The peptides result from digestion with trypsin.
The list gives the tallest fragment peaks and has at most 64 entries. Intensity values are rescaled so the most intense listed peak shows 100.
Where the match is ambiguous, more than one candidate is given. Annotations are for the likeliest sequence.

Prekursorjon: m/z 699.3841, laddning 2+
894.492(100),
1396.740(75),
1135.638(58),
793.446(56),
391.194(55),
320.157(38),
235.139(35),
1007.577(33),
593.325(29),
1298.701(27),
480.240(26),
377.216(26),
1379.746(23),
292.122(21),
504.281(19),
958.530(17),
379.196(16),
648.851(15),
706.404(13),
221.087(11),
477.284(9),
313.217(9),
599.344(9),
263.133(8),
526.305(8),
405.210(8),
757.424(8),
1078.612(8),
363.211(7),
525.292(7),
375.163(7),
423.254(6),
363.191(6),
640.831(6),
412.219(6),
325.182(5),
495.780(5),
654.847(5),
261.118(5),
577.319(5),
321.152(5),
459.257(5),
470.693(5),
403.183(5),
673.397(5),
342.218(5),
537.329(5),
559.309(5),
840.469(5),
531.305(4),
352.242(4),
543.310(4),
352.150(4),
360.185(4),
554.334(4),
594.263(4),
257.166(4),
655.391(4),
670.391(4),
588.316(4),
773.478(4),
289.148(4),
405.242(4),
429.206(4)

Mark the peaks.
379.196 y3 +TMK
480.240 y4 +T
593.325 y5 +L
706.404 y6 +I
793.446 y7 +S
894.492 y8 +T
1007.577 y9 +L
1078.612 y10 +A
1135.638 y11 +G
1298.701 y12 +Y
320.157 b3 +VYG
391.194 b4 +A
504.281 b5 +L
495.780 y9-NH3^2+
531.305 y10-NH3^2+
559.309 y11-H2O^2+
405.210 internal YGAL

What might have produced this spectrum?
  VYGALTSILTTMK (99%)